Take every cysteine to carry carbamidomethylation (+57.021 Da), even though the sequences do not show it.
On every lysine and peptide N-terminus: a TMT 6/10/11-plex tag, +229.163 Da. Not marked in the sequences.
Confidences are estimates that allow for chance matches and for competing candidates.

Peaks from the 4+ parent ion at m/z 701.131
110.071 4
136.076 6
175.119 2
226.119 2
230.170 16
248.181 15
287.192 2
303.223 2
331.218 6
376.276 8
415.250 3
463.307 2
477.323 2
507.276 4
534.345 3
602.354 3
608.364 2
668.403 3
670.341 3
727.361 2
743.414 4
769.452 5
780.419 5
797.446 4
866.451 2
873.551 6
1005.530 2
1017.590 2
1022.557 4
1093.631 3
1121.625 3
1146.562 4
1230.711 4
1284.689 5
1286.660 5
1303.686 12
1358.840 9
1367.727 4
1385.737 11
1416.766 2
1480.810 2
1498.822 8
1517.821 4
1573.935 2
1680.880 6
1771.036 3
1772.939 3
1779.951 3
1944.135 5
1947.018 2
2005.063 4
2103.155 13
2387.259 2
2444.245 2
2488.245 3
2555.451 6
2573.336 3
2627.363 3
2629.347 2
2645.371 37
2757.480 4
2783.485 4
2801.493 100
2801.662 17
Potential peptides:
#1 GQPREPQVYTLPPSREEMTK | 99%
Modifications: only the fixed ones; Theoretical neutral mass: 2800.4947 Da; Backbone bonds with an ion: 14 of 19
Annotated peaks:
136.076	Y immonium
230.170	whole tag
287.192	b1
376.276	y1
415.250	b2
477.323	y2
608.364	y3
668.403	b4
769.452	a5
780.419	b5-17
797.446	b5
866.451	y5
1005.530	b7-17
1022.557	b7
1093.631	a8
1121.625	b8
1284.689	b9
1286.660	y9-17
1303.686	y9
1367.727	b10-18
1385.737	b10
1416.766	y10
1480.810	b11-18
1498.822	b11
1517.821	y11
1680.880	y12
1779.951	b14
2005.063	y15
2387.259	y18
2801.493	prec

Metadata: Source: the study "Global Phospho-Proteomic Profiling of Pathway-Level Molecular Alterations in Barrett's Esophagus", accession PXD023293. The sample under study is from Homo sapiens. Digest: trypsin. Source instrument: Q Exactive HF-X. Fragments with a clear isotope pattern were recalculated as singly charged ions.